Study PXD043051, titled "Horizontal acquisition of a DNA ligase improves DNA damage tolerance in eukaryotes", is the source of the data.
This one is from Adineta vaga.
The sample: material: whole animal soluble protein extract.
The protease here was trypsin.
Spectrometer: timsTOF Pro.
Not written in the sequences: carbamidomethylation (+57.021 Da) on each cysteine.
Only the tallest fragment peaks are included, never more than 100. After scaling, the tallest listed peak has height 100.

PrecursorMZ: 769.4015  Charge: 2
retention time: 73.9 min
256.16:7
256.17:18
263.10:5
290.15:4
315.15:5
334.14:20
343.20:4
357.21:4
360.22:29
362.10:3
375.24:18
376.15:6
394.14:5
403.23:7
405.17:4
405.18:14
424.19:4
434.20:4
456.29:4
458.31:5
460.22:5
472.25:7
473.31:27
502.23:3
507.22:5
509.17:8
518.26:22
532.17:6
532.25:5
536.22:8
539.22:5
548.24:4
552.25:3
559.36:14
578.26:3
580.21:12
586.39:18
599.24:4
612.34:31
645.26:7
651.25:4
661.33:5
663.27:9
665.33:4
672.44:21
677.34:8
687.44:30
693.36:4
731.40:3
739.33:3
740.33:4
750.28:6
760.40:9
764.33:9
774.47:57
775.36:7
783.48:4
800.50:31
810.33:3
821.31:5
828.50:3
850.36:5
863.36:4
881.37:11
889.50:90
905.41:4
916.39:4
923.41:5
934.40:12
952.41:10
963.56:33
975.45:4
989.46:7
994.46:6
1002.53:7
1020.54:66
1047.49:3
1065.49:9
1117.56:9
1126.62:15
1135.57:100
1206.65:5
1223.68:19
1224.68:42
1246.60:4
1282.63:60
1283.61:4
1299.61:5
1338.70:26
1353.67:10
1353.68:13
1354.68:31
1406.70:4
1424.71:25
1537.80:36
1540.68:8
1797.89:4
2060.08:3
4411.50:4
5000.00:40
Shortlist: {"IAAFDMDSTLINVK": "almost certain, 99%"}
Elemental formula: C68H112N16O22S
Precursor mass error: +1.7 ppm
Cleavages seen: 11 of 13
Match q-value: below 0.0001
Assignments:
256.17: b3
263.10: internal FD
290.15: internal AAF
334.14: internal AFD
343.20: y3-17
360.22: y3
362.10: internal DMD
375.24: a4
394.14: internal FDM
403.23: b4
405.18: internal AAFD
456.29: y4-17
473.31: y4
509.17: internal FDMD
518.26: b5
586.39: y5
677.34: y12^2
687.44: y6
760.40: precursor-18^2
764.33: b7
774.47: y7
889.50: y8
934.40: b9-18
952.41: b9
1002.53: y9-18
1020.54: y9
1047.49: b10-18
1065.49: b10
1117.56: y10-18
1135.57: y10
1282.63: y11
1353.67: y12
1406.70: y13-18
1424.71: y13
1537.80: precursor
Apparently also in the isolation window: SLDPYYQLTLAVR/2 at m/z 769.92, with y4 458.31, y5 559.36, y6 672.44, b6 739.33, y7 800.50, y8 963.56, y9 1126.62, y10 1223.68, y11 1338.70